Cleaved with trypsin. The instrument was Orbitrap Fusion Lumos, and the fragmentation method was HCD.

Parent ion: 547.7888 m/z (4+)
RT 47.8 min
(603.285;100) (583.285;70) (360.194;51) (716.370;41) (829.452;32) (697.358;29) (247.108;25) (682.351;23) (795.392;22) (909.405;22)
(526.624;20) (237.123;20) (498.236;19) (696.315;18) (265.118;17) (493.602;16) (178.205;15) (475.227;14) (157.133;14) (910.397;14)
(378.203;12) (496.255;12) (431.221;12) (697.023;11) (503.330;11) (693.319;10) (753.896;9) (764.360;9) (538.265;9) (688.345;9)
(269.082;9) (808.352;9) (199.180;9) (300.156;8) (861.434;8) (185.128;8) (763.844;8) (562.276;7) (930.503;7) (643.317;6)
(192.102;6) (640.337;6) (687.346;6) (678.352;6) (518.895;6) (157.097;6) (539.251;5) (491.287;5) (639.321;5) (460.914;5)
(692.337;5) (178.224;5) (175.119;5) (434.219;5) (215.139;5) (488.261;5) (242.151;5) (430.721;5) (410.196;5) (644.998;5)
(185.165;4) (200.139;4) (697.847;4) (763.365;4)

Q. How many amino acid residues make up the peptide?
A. It has 19 residues.

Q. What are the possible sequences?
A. VGVEHRDQVMKNIVSGYTR
Reliability: 0.99
Alternative assignments: none

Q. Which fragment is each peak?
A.
157.10,b2
175.12,y1
496.26,y4
583.29,y5
640.34,b11++
645.00,y16+++
682.35,y6
688.35,b12-H2O++
697.02,y18+++
697.36,b12++
753.90,b13++

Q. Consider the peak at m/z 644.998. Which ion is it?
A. You are looking at y16+++ at m/z 644.998, which corresponds to the last 16 residues (EHRDQVMKNIVSGYTR), charge 3+.

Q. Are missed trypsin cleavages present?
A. The enzyme failed to cut after R6 and K11, giving a count of 2.

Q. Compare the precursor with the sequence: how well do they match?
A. We calculate m/z 547.7877, so the error is +1.9 ppm.